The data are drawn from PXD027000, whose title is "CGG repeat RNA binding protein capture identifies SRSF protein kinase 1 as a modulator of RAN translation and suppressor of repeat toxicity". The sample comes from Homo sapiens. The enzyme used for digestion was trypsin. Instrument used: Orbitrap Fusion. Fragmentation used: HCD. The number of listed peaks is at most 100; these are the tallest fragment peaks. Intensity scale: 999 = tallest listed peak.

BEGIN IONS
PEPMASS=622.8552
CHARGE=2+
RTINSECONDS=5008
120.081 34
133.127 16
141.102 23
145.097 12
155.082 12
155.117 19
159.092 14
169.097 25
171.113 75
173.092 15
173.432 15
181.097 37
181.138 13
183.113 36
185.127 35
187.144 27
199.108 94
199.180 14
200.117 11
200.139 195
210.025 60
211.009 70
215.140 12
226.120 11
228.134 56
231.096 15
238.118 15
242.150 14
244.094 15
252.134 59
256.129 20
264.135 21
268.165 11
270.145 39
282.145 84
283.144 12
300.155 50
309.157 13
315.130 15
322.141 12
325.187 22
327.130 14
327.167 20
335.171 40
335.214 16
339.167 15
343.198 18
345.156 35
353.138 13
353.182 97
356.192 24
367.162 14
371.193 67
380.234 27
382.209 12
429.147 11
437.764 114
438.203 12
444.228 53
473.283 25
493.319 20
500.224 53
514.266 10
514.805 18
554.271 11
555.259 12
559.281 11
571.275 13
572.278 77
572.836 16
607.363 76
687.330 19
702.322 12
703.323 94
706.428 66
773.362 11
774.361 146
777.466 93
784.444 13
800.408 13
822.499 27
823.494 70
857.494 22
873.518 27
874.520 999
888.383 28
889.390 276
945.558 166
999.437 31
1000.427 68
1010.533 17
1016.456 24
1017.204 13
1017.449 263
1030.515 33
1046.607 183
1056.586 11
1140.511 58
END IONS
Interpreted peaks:
  181.14 y1 +R(+6.02)
  380.23 y4 +AGA
  493.32 y5 +L
  607.36 y6 +N
  706.43 y7 +V
  777.47 y8 +A
  874.52 y9 +P
  437.76 y9++
  945.56 y10 +A
  473.28 y10++
  1046.61 y11 +T
  199.11 b2 +TP
  300.16 b3 +T
  371.19 b4 +A
  857.49 y9-NH3
  514.81 y11-H2O++
  181.10 b2-H2O
  282.15 b3-H2O
  353.18 b4-H2O
  171.11 a2
  343.20 a4
  141.10 int AP-CO
  145.10 int TA-CO
  155.08 int TA-H2O
  169.10 int AP
  173.09 int TA
  185.13 int LA
  200.14 int NL-CO
  228.13 int NL
  242.15 int LAG
  252.13 int PTA-H2O
  268.17 int PAV
  270.15 int PTA
  356.19 int NLAG
  382.21 int PAVN
Best match: TPTAPAVNLAGAR(+6.02) [very strong]
Modifications: a heavy SILAC label on R13 | Calculated mass: 1243.6980 Da | Explained intensity: 57% | Source protein: Serine/arginine repetitive matrix protein 2 (SRRM2, Q9UQ35) | Location: 2289-2301 | Organism: Homo sapiens | Observed mass: 1243.696 Da | Order taken from the database: T1-P2, A10-A12